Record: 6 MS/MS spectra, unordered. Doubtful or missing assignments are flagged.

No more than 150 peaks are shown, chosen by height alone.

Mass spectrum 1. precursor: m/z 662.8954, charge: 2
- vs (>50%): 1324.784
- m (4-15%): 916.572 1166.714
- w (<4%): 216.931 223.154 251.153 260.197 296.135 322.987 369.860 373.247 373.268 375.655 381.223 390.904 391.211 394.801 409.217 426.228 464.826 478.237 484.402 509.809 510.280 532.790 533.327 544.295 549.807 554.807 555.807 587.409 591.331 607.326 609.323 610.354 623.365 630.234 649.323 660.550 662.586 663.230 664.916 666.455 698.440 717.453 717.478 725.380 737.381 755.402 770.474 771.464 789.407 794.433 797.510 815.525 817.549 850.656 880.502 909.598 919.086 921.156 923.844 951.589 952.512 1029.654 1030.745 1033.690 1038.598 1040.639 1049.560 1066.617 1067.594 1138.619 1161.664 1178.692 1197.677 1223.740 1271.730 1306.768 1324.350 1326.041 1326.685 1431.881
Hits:
  TGHITVEK[hydroxyisobutyryl]IIK [0.90]
Assignments:
y2: 260.197
b3: 296.135
a4: 381.223
b4-H2O: 391.211
b4: 409.217
int TVEK[hydroxyisobutyryl]: 544.295
y4: 587.409
b6-H2O: 591.331
y5-H2O: 698.440
y6-H2O: 797.510
y6: 815.525
y7: 916.572
b8: 952.512
y8: 1029.654
b10-NH3: 1161.664
y9: 1166.714
b10: 1178.692
y10: 1223.740
prec: 1324.784

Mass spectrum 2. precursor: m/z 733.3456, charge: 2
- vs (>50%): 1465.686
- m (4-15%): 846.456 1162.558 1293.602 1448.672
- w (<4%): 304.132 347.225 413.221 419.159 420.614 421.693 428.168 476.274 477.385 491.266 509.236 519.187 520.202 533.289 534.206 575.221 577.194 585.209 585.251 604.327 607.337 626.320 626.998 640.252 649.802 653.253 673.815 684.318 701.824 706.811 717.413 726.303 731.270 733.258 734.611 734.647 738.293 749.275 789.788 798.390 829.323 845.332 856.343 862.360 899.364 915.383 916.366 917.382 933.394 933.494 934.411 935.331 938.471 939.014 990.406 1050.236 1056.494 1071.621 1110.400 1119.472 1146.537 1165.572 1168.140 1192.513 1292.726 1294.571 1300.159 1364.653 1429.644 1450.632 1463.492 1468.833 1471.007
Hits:
  TAMDNSEIAGEK[Lactyl]K [0.90]
Assignments:
b3: 304.132
y2: 347.225
b4: 419.159
y3: 476.274
y4: 533.289
y5: 604.327
y12-H2O²⁺: 673.815
y6: 717.413
b7-H2O: 731.270
b7: 749.275
b8-NH3: 845.332
y7: 846.456
b8: 862.360
b9-H2O: 915.383
b9-NH3: 916.366
b9: 933.394
y8: 933.494
b10: 990.406
b11: 1119.472
y10: 1162.558
y11: 1293.602
y12: 1364.653
prec: 1465.686

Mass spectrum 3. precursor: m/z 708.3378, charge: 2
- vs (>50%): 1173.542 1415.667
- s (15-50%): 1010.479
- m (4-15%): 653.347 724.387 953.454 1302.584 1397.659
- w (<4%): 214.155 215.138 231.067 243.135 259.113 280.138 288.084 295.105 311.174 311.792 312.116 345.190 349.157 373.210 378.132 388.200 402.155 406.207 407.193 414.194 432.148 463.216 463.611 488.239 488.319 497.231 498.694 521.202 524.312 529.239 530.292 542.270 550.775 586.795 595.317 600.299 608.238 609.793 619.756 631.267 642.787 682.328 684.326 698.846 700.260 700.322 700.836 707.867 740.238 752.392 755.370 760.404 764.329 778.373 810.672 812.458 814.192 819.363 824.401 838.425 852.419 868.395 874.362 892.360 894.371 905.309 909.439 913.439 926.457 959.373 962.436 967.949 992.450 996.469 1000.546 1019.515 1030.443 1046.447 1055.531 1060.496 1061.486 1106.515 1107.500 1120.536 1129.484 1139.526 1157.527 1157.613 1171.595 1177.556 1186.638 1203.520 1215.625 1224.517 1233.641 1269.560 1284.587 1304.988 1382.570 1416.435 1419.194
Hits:
  LEYGDNAEK[hydroxyisobutyryl]YK [0.90]
Assignments:
a2: 215.138
b2: 243.135
b4: 463.216
y8-NH3²⁺: 497.231
y3: 524.312
y10-H2O²⁺: 642.787
y4: 653.347
y5: 724.387
y6: 838.425
b8-H2O: 874.362
b8: 892.360
y7: 953.454
y8-H2O: 992.450
y8: 1010.479
b9: 1106.515
y9: 1173.542
b10: 1269.560
y10-H2O: 1284.587
y10: 1302.584
prec: 1415.667

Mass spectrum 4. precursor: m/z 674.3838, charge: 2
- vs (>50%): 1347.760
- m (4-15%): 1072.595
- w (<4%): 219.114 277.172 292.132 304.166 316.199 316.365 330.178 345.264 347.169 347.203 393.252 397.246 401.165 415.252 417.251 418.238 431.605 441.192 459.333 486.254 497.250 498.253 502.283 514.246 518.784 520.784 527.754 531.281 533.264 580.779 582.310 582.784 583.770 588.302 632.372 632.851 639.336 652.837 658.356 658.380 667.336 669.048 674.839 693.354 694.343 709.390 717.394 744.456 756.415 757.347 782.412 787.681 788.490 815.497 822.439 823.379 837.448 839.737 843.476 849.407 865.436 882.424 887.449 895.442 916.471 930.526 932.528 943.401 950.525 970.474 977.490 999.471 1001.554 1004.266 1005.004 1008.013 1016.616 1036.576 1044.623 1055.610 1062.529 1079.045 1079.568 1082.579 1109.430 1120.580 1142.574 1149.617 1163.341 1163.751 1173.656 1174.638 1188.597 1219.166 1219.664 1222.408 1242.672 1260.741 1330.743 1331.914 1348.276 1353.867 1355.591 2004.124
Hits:
  KFAADAIK[hydroxyisobutyryl]LER [0.35]
Assignments:
y2: 304.166
b3-NH3: 330.178
b3: 347.203
y3: 417.251
b4: 418.238
b5: 533.264
b7: 717.394
y5: 744.456
y6: 815.497
y7: 930.526
y8: 1001.554
a9: 1016.616
b9: 1044.623
y9: 1072.595
b10: 1173.656
y10: 1219.664
prec: 1347.760

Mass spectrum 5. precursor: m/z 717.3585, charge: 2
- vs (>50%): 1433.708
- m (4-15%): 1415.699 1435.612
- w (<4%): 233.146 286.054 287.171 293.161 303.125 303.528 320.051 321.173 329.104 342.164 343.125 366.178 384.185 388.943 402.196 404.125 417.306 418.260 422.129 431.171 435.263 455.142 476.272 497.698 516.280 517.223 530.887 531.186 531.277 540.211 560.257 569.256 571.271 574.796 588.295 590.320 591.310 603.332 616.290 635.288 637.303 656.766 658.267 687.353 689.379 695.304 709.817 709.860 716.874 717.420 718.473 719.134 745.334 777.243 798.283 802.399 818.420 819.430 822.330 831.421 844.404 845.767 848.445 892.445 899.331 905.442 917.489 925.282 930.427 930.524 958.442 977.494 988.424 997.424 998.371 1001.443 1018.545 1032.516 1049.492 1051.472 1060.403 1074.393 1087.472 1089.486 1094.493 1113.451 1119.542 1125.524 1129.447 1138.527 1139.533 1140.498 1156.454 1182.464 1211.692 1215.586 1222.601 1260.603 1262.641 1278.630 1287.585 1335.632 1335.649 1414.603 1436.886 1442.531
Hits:
  VGGTSDVEVNEK[Lactyl]K [0.35]
Assignments:
b5-H2O: 384.185
b5: 402.196
y3: 476.272
b6: 517.223
a7: 588.295
b7: 616.290
y5: 689.379
b8: 745.334
y6: 818.420
b9: 844.404
y7: 917.489
b10: 958.442
y8: 1032.516
y9: 1119.542
prec: 1433.708

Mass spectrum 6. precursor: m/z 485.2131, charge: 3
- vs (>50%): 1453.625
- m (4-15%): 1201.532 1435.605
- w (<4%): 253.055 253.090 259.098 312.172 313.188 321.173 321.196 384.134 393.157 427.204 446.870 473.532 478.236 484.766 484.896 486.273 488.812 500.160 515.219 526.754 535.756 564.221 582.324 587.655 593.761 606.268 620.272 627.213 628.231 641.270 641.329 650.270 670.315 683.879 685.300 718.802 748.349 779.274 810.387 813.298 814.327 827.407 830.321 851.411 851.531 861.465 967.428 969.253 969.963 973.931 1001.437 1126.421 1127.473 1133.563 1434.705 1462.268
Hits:
  DHMDQWK[hydroxyisobutyryl]DHR [0.90]
Assignments:
b2: 253.090
y2: 312.172
y4²⁺: 321.173
b3: 384.134
y3: 427.204
y9³⁺: 446.870
y6²⁺: 478.236
y7-H2O²⁺: 526.754
y7²⁺: 535.756
b5: 627.213
y4: 641.329
y5-NH3: 810.387
b6: 813.298
y5: 827.407
y8: 1201.532

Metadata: Sample organism: Mus musculus. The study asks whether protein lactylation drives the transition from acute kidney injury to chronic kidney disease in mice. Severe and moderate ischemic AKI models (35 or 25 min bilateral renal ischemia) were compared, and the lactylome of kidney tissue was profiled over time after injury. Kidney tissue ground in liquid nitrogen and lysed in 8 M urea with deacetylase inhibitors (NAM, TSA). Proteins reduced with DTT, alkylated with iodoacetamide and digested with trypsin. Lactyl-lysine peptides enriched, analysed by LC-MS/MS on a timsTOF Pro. The digesting enzyme was trypsin. Tandem mass spectra were obtained on timsTOF Pro. Peaks come from MaxQuant's processed lists, in which most multiply charged fragments are given as 1+.